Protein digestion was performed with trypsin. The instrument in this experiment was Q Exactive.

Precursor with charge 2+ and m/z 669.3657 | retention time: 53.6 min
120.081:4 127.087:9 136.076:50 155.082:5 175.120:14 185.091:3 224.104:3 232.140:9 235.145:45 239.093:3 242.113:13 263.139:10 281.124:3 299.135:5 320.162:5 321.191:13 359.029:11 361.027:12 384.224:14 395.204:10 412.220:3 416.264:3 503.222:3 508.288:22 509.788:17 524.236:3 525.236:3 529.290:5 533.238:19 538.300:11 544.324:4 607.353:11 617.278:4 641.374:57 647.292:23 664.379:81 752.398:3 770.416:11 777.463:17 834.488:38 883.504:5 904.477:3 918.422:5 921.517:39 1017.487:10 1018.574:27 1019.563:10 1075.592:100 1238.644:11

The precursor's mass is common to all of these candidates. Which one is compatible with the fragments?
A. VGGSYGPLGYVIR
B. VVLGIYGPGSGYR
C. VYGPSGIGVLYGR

C
Tally of matched b and y ions: 3 for A, 3 for B and 16 for C.

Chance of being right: 0.99
Peak labels: internal GP-CO 127.087 | imm Y 136.076 | internal GP 155.082 | y1+ 175.120 | internal PS 185.091 | internal GPS-H2O 224.104 | y2+ 232.140 | a2+ 235.145 | internal GPS 242.113 | b2+ 263.139 | internal GPSG 299.135 | b3+ 320.162 | y3+ 395.204 | internal PSGIG 412.220 | y4+ 508.288 | y10++ 509.788 | y11-H2O++ 529.290 | y11++ 538.300 | y5+ 607.353 | y6+ 664.379 | y7+ 777.463 | y8+ 834.488 | y9+ 921.517 | y10+ 1018.574 | y11+ 1075.592 | y12+ 1238.644